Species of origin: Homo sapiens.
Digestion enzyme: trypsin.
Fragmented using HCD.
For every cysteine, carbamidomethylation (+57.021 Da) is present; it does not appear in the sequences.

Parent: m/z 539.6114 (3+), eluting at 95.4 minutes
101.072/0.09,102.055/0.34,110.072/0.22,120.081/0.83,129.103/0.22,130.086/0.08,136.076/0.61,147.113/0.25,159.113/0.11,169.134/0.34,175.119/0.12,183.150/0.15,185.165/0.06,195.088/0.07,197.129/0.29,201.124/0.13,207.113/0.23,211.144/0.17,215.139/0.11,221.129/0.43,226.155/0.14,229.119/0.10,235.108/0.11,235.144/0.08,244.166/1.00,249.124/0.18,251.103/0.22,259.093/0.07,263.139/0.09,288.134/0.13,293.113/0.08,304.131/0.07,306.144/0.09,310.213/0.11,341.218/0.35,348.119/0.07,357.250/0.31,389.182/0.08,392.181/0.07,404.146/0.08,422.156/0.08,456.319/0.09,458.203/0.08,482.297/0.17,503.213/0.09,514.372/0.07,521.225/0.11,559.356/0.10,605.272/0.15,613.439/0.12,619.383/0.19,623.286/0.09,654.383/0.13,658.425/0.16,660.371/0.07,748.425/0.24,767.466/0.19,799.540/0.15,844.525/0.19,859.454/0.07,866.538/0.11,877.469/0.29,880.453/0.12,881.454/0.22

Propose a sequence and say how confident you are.
1. TFGTFSVEEYVLPK | secure, 99%

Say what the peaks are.
102.055,Imm-E
120.081,Imm-F
129.103,y1-H2O
130.086,y1-NH3
136.076,Imm-Y
147.113,y1
183.150,LP-CO internal
201.124,VE-CO internal
207.113,FS-CO internal
211.144,LP internal
221.129,a2
226.155,y2-H2O
229.119,VE internal
235.108,FS internal
235.144,YV-CO internal
244.166,y2
249.124,b2
259.093,EE internal
263.139,YV internal
288.134,b3-H2O
293.113,EY internal
306.144,b3
310.213,VLP internal
357.250,y3
389.182,b4-H2O
392.181,EYV internal
404.146,EEY-H2O internal
422.156,EEY internal
456.319,y4
521.225,VEEY internal
619.383,y5
623.286,b6-H2O
748.425,y6
859.454,y7-H2O
877.469,y7